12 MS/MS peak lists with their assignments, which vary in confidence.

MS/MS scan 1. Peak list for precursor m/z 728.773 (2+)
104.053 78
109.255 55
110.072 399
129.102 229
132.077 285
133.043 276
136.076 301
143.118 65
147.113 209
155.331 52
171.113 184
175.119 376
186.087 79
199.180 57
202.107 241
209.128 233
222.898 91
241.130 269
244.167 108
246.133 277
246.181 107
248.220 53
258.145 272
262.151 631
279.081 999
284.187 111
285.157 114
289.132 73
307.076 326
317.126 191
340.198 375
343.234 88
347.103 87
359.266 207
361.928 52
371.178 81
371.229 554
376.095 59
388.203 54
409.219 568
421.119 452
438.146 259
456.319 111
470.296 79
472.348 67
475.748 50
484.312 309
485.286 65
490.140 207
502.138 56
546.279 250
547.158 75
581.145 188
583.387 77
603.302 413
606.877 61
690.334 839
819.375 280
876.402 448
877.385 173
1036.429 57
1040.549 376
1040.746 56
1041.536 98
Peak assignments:
  175.12 y(1)
  262.15 y(2)
  409.22 y(3)
  546.28 y(4)
  603.30 y(5)
  690.33 y(6)
  819.38 y(7)
  876.40 y(8)
  1036.43 y(9)
  307.08 b(2)
  421.12 b(3)
  581.15 b(4)
  279.08 a(2)
  347.10 internal-C[Carbamidomethyl]GE
  438.15 internal-YNC[Carbamidomethyl]
  110.07 imm. H
  133.04 imm. C(cam)
  136.08 imm. Y
Proposed peptide: C[Pyro-carbamidomethyl]YNC[Carbamidomethyl]GESGHFSR (confidence 75%); anything else (confidence 25%)

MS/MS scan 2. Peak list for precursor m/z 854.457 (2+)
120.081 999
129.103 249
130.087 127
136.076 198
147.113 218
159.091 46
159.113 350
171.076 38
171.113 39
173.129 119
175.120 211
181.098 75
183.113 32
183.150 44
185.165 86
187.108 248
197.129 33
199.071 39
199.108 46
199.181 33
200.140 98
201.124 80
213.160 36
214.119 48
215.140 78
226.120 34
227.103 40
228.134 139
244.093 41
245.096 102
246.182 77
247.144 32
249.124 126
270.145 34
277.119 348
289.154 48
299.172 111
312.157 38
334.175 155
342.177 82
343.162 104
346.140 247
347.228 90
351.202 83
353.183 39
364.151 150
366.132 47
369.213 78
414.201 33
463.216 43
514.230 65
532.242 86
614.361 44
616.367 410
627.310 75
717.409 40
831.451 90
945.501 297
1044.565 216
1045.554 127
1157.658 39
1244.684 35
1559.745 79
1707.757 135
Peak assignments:
  147.11 y(1)
  246.18 y(2)
  347.23 y(3)
  616.37 y(6)
  717.41 y(7)
  831.45 y(8)
  945.50 y(9)
  1044.57 y(10)
  1157.66 y(11)
  1244.68 y(12)
  187.11 b(2)
  334.18 b(3)
  463.22 b(4)
  129.10 y(1)-H2O
  130.09 y(1)-NH3
  532.24 b(5)-H2O
  159.11 a(2)
  171.11 internal-TP-CO
  173.13 internal-SI-CO
  181.10 internal-TP-H2O
  183.11 internal-SI-H2O
  185.17 internal-IV-CO
  199.11 internal-TP
  201.12 internal-SI
  213.16 internal-IV
  214.12 internal-VN
  247.14 internal-VF
  249.12 internal-FE-CO
  270.15 internal-PTA
  277.12 internal-FE
  346.14 internal-FES-H2O
  364.15 internal-FES
  414.20 internal-NTPT
  120.08 imm. F
Proposed peptide: SVFESIVNNTPTATVK selected as M+1 (confidence 99%)
Taxon: Sordaria macrospora

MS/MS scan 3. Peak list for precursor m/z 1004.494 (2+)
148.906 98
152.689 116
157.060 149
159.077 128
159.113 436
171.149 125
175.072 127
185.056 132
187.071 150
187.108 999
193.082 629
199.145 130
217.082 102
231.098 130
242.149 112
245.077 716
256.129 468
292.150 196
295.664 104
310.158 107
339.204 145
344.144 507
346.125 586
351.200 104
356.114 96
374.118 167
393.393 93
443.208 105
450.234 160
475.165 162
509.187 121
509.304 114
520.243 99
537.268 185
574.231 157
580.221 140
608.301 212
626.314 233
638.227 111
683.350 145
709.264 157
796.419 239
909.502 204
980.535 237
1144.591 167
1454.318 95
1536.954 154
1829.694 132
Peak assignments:
  193.08 y(2)
  292.15 y(3)
  159.08 b(2)
  626.31 b(7)
  796.42 b(9)
  909.50 b(10)
  980.54 b(11)
  175.07 y(2)-H2O
  537.27 b(6)-H2O
  608.30 b(7)-H2O
  242.15 internal-LAG
  339.20 internal-GPLA
  344.14 internal-DEV
  346.13 internal-TED
  374.12 internal-EDE
  475.17 internal-TEDE
  509.19 internal-YTED
Proposed peptide: ASEGPLAGILAYTEDEVVSS (confidence 90%)
Taxon: Sordaria macrospora; Cleavage: one end was not made by the enzyme

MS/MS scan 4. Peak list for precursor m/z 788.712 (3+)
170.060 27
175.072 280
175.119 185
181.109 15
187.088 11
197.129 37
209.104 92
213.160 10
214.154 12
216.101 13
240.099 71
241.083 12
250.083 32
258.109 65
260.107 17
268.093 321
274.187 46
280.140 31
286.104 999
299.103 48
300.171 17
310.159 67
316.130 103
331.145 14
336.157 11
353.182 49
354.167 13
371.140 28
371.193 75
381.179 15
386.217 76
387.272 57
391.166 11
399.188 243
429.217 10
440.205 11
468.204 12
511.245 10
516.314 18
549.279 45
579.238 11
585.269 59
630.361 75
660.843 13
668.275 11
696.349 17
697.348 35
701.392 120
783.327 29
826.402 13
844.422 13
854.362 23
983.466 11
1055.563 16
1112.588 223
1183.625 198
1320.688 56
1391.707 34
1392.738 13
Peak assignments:
  175.12 y(1)
  274.19 y(2)
  387.27 y(3)
  516.31 y(4)
Proposed peptide: SLC[Carbamidomethyl]HDLGEKLGC[Carbamidomethyl]GAM[Oxidation]MAELVR selected as M+1 (confidence 25%); SLC[Carbamidomethyl]HDLGEKLGC[Carbamidomethyl]GAMM[Oxidation]AELVR selected as M+1 (confidence 25%); anything else (confidence 50%)
The doubt is over which residue is modified.

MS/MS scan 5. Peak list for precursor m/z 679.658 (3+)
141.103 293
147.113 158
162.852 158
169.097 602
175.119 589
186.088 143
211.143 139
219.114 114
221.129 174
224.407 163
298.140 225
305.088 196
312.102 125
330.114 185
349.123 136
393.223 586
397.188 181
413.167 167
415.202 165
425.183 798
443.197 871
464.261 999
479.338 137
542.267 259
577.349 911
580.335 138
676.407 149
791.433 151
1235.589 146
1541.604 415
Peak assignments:
  175.12 y(1)
  393.22 y(3)
  464.26 y(4)
  577.35 y(5)
  676.41 y(6)
  791.43 y(7)
  1235.59 y(11)
  330.11 b(3)
  443.20 b(4)
  542.27 b(5)
  312.10 b(3)-H2O
  425.18 b(4)-H2O
  415.20 a(4)
  141.10 internal-PA-CO
  169.10 internal-PA
  219.11 internal-AF
  298.14 internal-PAE
  413.17 internal-PAED
Proposed peptide: C[Pyro-carbamidomethyl]VSLVYPAEDEDVIAAFR (confidence 70%); anything else (confidence 30%)

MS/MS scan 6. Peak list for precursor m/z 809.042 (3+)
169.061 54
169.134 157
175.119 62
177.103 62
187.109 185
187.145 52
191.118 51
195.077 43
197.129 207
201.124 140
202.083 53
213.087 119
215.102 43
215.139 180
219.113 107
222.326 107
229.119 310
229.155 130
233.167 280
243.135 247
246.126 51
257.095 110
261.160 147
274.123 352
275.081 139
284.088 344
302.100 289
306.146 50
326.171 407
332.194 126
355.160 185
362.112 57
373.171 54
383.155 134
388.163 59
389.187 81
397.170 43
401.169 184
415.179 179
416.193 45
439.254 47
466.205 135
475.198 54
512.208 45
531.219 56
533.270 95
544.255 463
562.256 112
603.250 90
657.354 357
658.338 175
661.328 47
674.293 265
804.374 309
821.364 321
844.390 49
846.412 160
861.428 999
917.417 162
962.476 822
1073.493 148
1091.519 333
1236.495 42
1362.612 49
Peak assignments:
  544.26 y(4)
  861.43 y(7)
  962.48 y(8)
  1091.52 y(9)
  274.12 b(2)
  388.16 b(3)
  475.20 b(4)
  674.29 b(6)
  821.36 b(7)
  917.42 b(8)-NH3
  246.13 a(2)
  284.09 internal-EGD-H2O
  302.10 internal-EGD
  306.15 internal-TGF
  362.11 internal-C[Carbamidomethyl]NS
  401.17 internal-EGDV
Proposed peptide: LC[Carbamidomethyl]NSQAFIEGDVETGFID[Dehydrated]NWK (confidence 80%); anything else (confidence 20%)

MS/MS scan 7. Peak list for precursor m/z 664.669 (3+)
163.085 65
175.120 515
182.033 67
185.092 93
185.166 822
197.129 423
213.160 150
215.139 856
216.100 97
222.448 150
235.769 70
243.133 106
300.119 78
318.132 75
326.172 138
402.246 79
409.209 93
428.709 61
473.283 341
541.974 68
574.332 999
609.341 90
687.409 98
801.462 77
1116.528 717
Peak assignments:
  175.12 y(1)
  402.25 y(3)
  473.28 y(4)
  574.33 y(5)
  687.41 y(6)
  801.46 y(7)
  243.13 b(2)
  326.17 b(3)-H2O
  215.14 a(2)
  216.10 internal-NT
  300.12 internal-TTD-H2O
  318.13 internal-TTD
Proposed peptide: EITTDVNTMANNLTAQVR selected as M+1 (confidence 90%)
Taxon: Sordaria macrospora

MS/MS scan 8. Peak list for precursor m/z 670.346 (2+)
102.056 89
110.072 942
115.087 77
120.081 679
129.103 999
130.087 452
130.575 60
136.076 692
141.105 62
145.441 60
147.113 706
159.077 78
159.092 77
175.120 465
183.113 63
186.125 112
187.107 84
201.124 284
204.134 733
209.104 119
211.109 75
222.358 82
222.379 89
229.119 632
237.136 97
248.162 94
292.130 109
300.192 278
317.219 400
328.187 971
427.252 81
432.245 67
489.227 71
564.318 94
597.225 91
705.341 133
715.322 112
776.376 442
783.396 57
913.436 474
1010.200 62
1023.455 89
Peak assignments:
  147.11 y(1)
  204.13 y(2)
  317.22 y(3)
  432.25 y(4)
  705.34 y(7)
  776.38 y(8)
  913.44 y(9)
  229.12 b(2)
  328.19 b(3)
  427.25 b(4)
  564.32 b(5)
  129.10 y(1)-H2O
  130.09 y(1)-NH3
  186.13 y(2)-H2O
  187.11 y(2)-NH3
  211.11 b(2)-H2O
  102.06 a(1)
  201.12 a(2)
  300.19 a(3)
  159.08 internal-GT
  209.10 internal-HA
  237.14 internal-VH
  110.07 imm. H
Proposed peptide: [Formyl]-TVVVHAGTDDLGK (confidence 90%)
Taxon: Sordaria macrospora

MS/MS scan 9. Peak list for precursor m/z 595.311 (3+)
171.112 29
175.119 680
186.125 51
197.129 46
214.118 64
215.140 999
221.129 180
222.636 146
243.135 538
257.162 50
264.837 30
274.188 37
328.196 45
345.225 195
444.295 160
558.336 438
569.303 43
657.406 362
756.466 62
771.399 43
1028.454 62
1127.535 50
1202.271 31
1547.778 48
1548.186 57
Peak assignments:
  175.12 y(1)
  274.19 y(2)
  345.23 y(3)
  444.30 y(4)
  558.34 y(5)
  657.41 y(6)
  756.47 y(7)
  771.40 y(14)^2
  243.14 b(2)
  1028.45 b(9)
  1127.54 b(10)
  257.16 y(2)-NH3
  328.20 y(3)-NH3
  215.14 a(2)
  171.11 internal-AV
  186.13 internal-VN-CO
  214.12 internal-VN
Proposed peptide: LETFDELSAVVNVAVR with a sodium ion in place of a proton (+21.982 Da); the site is not settled (confidence 90%)
Taxon: Sordaria macrospora

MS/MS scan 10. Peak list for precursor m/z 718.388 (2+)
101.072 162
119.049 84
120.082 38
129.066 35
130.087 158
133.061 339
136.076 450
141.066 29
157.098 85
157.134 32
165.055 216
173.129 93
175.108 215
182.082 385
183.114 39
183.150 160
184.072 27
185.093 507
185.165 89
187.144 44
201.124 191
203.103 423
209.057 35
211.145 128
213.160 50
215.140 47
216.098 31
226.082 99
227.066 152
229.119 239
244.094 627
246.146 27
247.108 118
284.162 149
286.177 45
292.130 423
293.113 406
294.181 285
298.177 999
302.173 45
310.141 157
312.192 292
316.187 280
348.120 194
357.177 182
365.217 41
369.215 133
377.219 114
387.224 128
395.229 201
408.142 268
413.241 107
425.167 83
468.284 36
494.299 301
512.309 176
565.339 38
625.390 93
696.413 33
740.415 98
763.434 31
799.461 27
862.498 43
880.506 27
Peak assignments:
  182.08 y(1)
  310.14 y(2)
  425.17 y(3)
  203.10 b(2)
  316.19 b(3)
  387.22 b(4)
  799.46 b(8)
  292.13 y(2)-H2O
  293.11 y(2)-NH3
  408.14 y(3)-NH3
  185.09 b(2)-H2O
  298.18 b(3)-H2O
  369.22 b(4)-H2O
  175.11 a(2)
  173.13 internal-TV-CO
  183.11 internal-TV-H2O
  183.15 internal-PL-CO
  185.17 internal-VI-CO
  187.14 internal-TL-CO
  201.12 internal-TV
  211.15 internal-PL
  213.16 internal-VI
  215.14 internal-TL
  216.10 internal-DQ-CO
  229.12 internal-ID
  244.09 internal-DQ
  284.16 internal-TTV-H2O
  286.18 internal-TLA
  294.18 internal-PLT-H2O
  302.17 internal-TTV
  312.19 internal-PLT
  357.18 internal-IDQ
  413.24 internal-PLTT
  512.31 internal-PLTTV
  625.39 internal-PLTTVI
  101.07 imm. Q
  136.08 imm. Y
Proposed peptide: TTLAPLTTVIDQY (confidence 99%)
Taxon: Sordaria macrospora; Cleavage: one end was not made by the enzyme

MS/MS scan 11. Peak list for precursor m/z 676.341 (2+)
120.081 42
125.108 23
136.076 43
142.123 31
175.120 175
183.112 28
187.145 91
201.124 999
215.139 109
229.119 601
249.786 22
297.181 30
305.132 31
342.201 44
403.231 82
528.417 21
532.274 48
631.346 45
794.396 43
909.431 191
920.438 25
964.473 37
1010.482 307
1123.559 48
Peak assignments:
  175.12 y(1)
  403.23 y(3)
  532.27 y(4)
  631.35 y(5)
  794.40 y(6)
  909.43 y(7)
  1010.48 y(8)
  1123.56 y(9)
  229.12 b(2)
  342.20 b(3)
  201.12 a(2)
  187.15 internal-LT-CO
  215.14 internal-LT
  136.08 imm. Y
Proposed peptide: DLLTS[Formyl]YVEVER (confidence 90%)
Taxon: Sordaria macrospora

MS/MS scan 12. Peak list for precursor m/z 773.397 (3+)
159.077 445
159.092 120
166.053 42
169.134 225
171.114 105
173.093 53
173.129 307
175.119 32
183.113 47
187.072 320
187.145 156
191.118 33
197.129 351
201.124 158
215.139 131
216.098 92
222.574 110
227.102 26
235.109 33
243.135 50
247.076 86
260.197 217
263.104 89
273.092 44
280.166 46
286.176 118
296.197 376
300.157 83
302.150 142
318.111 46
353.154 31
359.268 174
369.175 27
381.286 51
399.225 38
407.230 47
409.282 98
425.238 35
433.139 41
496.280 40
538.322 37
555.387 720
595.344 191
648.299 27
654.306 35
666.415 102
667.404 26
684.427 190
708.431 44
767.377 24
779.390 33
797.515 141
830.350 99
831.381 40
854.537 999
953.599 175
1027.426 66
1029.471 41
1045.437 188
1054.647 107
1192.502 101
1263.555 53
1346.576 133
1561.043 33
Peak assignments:
  260.20 y(2)
  359.27 y(3)
  555.39 y(5)
  684.43 y(6)
  797.52 y(7)
  854.54 y(8)
  953.60 y(9)
  1054.65 y(10)
  187.07 b(2)
  318.11 b(3)
  433.14 b(4)
  830.35 b(7)
  1045.44 b(9)
  1192.50 b(10)
  1263.56 b(11)
  666.42 y(6)-H2O
  667.40 y(6)-NH3
  1027.43 b(9)-H2O
  1346.58 b(12)-H2O
  159.08 a(2)
  169.13 internal-PV-CO
  171.11 internal-GI
  173.09 internal-AT
  173.13 internal-TV-CO
  183.11 internal-TV-H2O
  197.13 internal-PV
  201.12 internal-TV
  215.14 internal-IE-CO
  216.10 internal-SQ
  227.10 internal-EP
  235.11 internal-DF-CO
  243.14 internal-IE
  247.08 internal-MD
  263.10 internal-DF
  296.20 internal-PVV
  300.16 internal-GIE
  353.15 internal-HSQ
  399.23 internal-VGIE
  409.28 internal-PVVI
  425.24 internal-EPVV
Proposed peptide: DAMDFLHSQFATVGIEPVVIK selected as M+1 (confidence 90%)
Taxon: Sordaria macrospora

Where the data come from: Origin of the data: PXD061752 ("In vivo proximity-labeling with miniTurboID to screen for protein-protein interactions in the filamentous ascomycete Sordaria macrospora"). Species sampled: Sordaria macrospora. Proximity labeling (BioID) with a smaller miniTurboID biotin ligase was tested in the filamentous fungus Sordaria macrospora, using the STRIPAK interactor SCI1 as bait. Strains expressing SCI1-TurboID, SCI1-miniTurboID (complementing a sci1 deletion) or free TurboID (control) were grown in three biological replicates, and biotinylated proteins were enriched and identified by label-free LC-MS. Protease used: trypsin. Instrument for these spectra: Q Exactive HF. Fragment peaks have been charge-reduced to 1+ wherever their charge could be determined.